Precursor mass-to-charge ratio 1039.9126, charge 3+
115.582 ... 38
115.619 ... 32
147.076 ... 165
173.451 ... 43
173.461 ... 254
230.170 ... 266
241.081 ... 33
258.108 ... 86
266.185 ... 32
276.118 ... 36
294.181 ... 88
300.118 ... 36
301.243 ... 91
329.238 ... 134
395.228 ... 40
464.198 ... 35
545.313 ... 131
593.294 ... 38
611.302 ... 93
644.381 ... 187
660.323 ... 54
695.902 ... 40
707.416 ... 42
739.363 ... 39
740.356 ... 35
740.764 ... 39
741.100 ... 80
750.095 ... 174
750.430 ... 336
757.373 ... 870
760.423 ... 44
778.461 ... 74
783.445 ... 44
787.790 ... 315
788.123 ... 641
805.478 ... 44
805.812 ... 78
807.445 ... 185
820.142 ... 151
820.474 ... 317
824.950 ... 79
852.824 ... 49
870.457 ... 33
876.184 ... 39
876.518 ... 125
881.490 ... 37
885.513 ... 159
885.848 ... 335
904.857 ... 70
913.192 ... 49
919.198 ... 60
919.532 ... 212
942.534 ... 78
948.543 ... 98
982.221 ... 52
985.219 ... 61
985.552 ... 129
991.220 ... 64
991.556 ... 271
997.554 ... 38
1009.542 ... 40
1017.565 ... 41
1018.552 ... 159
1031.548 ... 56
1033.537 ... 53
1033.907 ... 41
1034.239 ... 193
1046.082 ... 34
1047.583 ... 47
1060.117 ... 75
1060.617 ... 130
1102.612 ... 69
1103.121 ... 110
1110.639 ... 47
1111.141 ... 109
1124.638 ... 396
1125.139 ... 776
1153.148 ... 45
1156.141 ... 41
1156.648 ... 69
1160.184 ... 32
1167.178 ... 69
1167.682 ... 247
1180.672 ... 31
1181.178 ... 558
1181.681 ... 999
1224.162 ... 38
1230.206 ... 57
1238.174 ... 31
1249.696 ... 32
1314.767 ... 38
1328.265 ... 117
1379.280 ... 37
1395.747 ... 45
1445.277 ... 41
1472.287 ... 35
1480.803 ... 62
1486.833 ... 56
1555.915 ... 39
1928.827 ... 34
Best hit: [+229.1629]-VSEVYPEK[+229.1629]EELK[+229.1629]ELPPVTSEQ - high, 99%
Molecular formula: C132[13C]12H232N27[15N]3O45
Monoisotopic mass: 3116.7101 Da
Explained intensity: 48%
Order taken from the database: S2-E3, P6-E7, P16-V17, T18-S19
Fragment annotation:
147.08: y1
230.17: tag ion
258.11: y2-H2O
276.12: y2
294.18: internal PPV
301.24: a1
329.24: b1
395.23: internal PPVT
464.20: y4
545.31: b3
611.30: internal PPVTSE
644.38: b4
660.32: y6
695.90: b8++
739.36: y7-H2O
757.37: y7
760.42: b9++
807.45: b5
824.95: b10++
870.46: y8
881.49: b11++
1033.54: b7
1033.91: parent-H2O+++
1034.24: parent-NH3+++
1060.12: b12++
1060.62: b12++ 13C
1124.64: b13++
1125.14: b13++ 13C
1156.14: y16++
1156.65: y16++ 13C
1181.18: b14++
1181.68: b14++ 13C

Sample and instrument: Sampled organism(s): Homo sapiens. Experimental condition: material: sperm from semen; clinical group: normal. Peptides were generated by digestion with trypsin. Acquired on Orbitrap Fusion with HCD.